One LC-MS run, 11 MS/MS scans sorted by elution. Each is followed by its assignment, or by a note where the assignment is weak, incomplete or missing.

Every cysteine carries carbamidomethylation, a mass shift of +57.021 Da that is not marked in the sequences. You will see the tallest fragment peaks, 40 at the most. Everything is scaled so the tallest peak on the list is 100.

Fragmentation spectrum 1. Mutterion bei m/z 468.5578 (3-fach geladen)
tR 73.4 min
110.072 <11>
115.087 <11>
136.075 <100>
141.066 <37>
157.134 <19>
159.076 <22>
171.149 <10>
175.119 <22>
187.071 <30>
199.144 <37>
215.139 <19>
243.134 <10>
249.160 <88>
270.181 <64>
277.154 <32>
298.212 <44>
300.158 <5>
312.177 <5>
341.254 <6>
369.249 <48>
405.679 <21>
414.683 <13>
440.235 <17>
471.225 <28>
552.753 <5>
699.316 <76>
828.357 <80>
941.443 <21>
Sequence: ADLYLEGSDQHR, 0.99
Chemical formula: C59H90N18O22
Calculated monoisotopic mass: 1402.6477 Da
Identified fragments: 110.072 -> immonium H, 136.075 -> immonium Y, 159.076 -> a2, 175.119 -> y1, 187.071 -> b2, 215.139 -> int(LE-CO), 243.134 -> int(LE), 249.160 -> int(LY-CO), 277.154 -> int(LY), 300.158 -> b3, 312.177 -> y2, 405.679 -> y7-H2O++, 414.683 -> y7++, 440.235 -> y3, 471.225 -> y8++, 552.753 -> y9++, 699.316 -> y6, 828.357 -> y7, 941.443 -> y8

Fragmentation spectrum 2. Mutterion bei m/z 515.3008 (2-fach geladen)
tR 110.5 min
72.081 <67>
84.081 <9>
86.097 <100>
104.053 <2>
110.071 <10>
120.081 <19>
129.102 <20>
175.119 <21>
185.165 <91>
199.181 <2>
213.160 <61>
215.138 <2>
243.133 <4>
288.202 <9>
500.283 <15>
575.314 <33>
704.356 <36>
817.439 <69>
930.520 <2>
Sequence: VLLESEALR, 0.50 or VILESEALR, 0.50
I/L variants: identical fragment masses.
Identified fragments (best match): 72.081 -> immonium V, 86.097 -> immonium L/I, 175.119 -> y1, 185.165 -> a2, 213.160 -> b2, 215.138 -> int(LE-CO), 243.133 -> int(LE), 288.202 -> y2, 575.314 -> y5, 704.356 -> y6, 817.439 -> y7, 930.520 -> y8

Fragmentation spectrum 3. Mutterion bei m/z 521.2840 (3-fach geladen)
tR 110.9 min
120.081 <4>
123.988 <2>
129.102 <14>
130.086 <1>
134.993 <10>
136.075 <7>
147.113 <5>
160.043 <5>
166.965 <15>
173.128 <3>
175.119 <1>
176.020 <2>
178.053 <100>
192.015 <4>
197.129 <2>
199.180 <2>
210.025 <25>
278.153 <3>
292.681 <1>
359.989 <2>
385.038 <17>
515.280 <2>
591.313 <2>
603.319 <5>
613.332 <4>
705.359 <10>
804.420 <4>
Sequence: QLKPYQVNAELMK, 0.90
Chemical formula: C70H116N18O20S
Calculated monoisotopic mass: 1560.8334 Da
Identified fragments: 129.102 -> y1-H2O, 130.086 -> y1-NH3, 136.075 -> immonium Y, 147.113 -> y1, 278.153 -> y2, 515.280 -> parent-H2O+++, 591.313 -> y5, 613.332 -> b5-NH3, 705.359 -> y6, 804.420 -> y7

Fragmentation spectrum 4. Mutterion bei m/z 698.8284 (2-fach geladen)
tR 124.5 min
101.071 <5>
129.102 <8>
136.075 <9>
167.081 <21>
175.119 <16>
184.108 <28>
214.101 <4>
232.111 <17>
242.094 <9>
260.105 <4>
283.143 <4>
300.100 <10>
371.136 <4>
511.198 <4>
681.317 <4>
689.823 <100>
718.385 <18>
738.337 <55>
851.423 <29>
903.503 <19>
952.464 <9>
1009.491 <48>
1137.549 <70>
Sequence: QMGAGTLSEEAFR, 0.99
Chemical formula: C58H93N17O21S
Calculated monoisotopic mass: 1395.6453 Da
Identified fragments: 101.071 -> a1, 175.119 -> y1, 232.111 -> a2, 242.094 -> b2-H2O, 260.105 -> b2, 300.100 -> b3-NH3, 371.136 -> b4-NH3, 689.823 -> parent-H2O++, 738.337 -> y6, 851.423 -> y7, 952.464 -> y8, 1009.491 -> y9, 1137.549 -> y11

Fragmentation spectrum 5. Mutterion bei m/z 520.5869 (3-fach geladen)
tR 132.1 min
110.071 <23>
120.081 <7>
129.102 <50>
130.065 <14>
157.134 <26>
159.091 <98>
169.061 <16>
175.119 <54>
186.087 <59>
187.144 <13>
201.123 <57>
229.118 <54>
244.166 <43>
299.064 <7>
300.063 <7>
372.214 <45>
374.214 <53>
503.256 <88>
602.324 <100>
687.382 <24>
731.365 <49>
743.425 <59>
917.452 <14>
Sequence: GQLDSAAWEVEAQR, 0.99
Chemical formula: C66H102N20O24
Calculated monoisotopic mass: 1558.7376 Da
Identified fragments: 159.091 -> immonium W, 169.061 -> b2-NH3, 175.119 -> y1, 186.087 -> b2, 201.123 -> int(LD-CO), 229.118 -> int(LD), 374.214 -> y3, 503.256 -> y4, 602.324 -> y5, 731.365 -> y6, 917.452 -> y7

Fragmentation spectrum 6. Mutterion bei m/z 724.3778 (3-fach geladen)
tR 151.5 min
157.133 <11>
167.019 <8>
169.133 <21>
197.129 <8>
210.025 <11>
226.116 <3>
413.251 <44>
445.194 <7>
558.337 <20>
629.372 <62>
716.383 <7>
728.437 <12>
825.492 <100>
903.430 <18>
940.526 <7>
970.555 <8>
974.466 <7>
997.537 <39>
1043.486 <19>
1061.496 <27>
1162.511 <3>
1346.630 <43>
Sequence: AIGQRFDDASLGDPVAAQLAR, 0.90
Chemical formula: C93H151N29O31
Calculated monoisotopic mass: 2170.1131 Da
Identified fragments: 157.133 -> a2, 169.133 -> int(PV-CO), 197.129 -> int(PV), 413.251 -> y8++, 558.337 -> y5, 629.372 -> y6, 728.437 -> y7, 825.492 -> y8, 903.430 -> b8, 940.526 -> y9, 974.466 -> b9, 997.537 -> y10, 1043.486 -> b10-H2O, 1061.496 -> b10, 1346.630 -> b13

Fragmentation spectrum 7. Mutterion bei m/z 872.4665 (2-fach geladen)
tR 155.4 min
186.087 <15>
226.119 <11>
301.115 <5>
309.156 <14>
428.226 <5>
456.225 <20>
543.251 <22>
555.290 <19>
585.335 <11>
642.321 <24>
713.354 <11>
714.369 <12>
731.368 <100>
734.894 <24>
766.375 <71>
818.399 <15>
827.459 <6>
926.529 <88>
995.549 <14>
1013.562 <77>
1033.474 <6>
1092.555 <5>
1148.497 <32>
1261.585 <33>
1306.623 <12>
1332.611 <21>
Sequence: KQQTVELVSPPNFVAS, 0.90
Chemical formula: C78H126N20O25
Calculated monoisotopic mass: 1742.9203 Da
Identified fragments: 309.156 -> int(PPN), 456.225 -> int(PPNF), 555.290 -> int(PPNFV), 585.335 -> b5, 713.354 -> y7-H2O, 714.369 -> b6, 731.368 -> y7, 734.894 -> b13++, 818.399 -> y8, 827.459 -> b7, 926.529 -> b8, 995.549 -> b9-H2O, 1013.562 -> b9

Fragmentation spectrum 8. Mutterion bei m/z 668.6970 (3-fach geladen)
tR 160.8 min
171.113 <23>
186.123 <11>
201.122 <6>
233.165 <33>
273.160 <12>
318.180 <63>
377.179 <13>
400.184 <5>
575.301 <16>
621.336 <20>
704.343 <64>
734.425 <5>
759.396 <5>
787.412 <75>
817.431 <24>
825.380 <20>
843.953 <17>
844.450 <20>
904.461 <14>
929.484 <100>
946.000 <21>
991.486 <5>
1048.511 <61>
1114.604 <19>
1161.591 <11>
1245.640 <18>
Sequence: IGFIGTGIMGKPMAQNLQK, 0.45 or IGFLGTGIMGKPMAQNLQK, 0.45
I/L variants: identical fragment masses.
Identified fragments (best match): 171.113 -> b2, 186.123 -> int(GK), 318.180 -> b3, 787.412 -> y15++, 843.953 -> y16++, 844.450 -> y16++ isotope, 929.484 -> y8, 946.000 -> y18++, 1114.604 -> y10, 1245.640 -> y11

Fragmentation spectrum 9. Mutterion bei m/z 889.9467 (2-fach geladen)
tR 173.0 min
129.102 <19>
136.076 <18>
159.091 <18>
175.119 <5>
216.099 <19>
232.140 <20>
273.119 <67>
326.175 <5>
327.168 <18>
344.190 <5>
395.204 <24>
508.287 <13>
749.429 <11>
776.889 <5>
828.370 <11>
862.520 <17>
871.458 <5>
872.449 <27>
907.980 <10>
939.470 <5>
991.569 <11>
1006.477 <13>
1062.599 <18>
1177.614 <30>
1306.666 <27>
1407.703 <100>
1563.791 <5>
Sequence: TNGVTEDAELQLLYGR, 0.99
Chemical formula: C76H123N21O28
Calculated monoisotopic mass: 1777.8846 Da
Identified fragments: 136.076 -> immonium Y, 175.119 -> y1, 216.099 -> b2, 232.140 -> y2, 273.119 -> b3, 395.204 -> y3, 508.287 -> y4, 749.429 -> y6, 862.520 -> y7, 991.569 -> y8, 1062.599 -> y9, 1177.614 -> y10, 1306.666 -> y11, 1407.703 -> y12, 1563.791 -> y14

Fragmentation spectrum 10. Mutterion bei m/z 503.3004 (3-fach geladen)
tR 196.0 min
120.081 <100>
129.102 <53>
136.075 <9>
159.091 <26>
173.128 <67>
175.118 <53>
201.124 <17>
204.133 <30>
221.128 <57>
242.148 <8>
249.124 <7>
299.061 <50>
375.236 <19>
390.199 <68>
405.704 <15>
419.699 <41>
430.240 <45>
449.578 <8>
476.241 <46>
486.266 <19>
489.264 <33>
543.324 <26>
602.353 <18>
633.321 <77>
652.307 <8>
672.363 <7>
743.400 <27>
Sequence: TVVAAPLIAELSAPR, 0.90
Chemical formula: C68H118N18O20
Calculated monoisotopic mass: 1506.8770 Da
Identified fragments: 173.128 -> a2, 175.118 -> y1, 201.124 -> b2, 242.148 -> int(VAA), 430.240 -> y4, 543.324 -> y5, 672.363 -> y6, 743.400 -> y7

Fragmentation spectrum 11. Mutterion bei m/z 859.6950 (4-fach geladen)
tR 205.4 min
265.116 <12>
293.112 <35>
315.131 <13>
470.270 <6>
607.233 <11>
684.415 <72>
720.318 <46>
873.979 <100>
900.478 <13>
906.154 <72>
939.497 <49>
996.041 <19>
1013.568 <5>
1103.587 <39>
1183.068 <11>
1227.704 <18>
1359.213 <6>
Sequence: YEADQIPAGATLSQLMPDGHLTLTIDPVKGQR, 0.90
Chemical formula: C150H243N41O49S
Calculated monoisotopic mass: 3434.7504 Da
Identified fragments: 265.116 -> a2, 293.112 -> b2, 315.131 -> int(ADQ), 607.233 -> b5, 684.415 -> y6, 720.318 -> b6, 873.979 -> y16++, 906.154 -> y26+++, 939.497 -> y17++, 996.041 -> y18++, 1013.568 -> y9, 1103.587 -> y20++, 1227.704 -> y11

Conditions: Sample from Pseudomonas putida KT2440. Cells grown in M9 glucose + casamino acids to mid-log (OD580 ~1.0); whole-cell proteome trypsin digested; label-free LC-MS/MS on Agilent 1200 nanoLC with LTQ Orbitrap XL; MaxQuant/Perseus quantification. Experimental condition: strain: PaW85 (KT2440 isogenic); material: whole cells; genotype: truA deletion; medium: M9 glucose + casamino acids; time: mid-log phase. Protein digestion was performed with trypsin. Instrument for these spectra: LTQ Orbitrap XL.